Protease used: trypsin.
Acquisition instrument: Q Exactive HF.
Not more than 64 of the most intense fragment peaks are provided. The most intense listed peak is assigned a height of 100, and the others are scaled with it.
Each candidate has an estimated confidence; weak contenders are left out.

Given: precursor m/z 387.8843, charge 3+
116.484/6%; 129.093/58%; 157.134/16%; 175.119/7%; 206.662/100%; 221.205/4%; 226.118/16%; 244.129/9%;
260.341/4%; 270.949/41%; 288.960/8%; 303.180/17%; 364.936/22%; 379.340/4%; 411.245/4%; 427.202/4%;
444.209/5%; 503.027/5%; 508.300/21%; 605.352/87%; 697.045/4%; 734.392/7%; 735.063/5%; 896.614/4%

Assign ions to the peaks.
157.134: a2, 175.119: y1, 303.180: y5++, 411.245: y3, 444.209: ADKE internal, 508.300: y4, 605.352: y5, 734.392: y6

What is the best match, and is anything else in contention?
#1 IADKEPPHVR | almost certain, 99%